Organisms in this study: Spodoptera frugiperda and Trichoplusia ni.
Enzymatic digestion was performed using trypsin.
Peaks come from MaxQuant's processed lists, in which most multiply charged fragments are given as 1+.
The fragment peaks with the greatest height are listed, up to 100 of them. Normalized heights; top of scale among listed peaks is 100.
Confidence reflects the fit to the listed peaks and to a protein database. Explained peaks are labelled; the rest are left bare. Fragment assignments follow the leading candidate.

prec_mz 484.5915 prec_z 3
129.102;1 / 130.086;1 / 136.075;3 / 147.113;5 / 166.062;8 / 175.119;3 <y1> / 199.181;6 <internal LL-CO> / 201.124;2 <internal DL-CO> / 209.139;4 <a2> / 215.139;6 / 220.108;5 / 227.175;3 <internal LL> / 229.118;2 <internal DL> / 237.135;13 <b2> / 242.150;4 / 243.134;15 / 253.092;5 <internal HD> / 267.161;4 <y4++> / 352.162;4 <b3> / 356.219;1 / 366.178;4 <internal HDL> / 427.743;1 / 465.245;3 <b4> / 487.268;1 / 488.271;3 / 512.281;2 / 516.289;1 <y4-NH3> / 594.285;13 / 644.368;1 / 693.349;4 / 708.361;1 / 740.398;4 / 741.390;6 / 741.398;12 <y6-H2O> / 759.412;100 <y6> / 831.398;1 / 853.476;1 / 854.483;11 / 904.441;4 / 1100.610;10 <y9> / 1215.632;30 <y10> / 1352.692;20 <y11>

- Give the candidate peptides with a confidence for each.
  VHDLLDPETTRR (confident, 99%)

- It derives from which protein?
  Kinesin-like protein KIF13A isoform X1 (LOC118282029, A0A9R0DWN1, Spodoptera frugiperda), residues 158 to 169 (other genes whose proteins hold it: 2).

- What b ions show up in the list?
  b2, b3 and b4.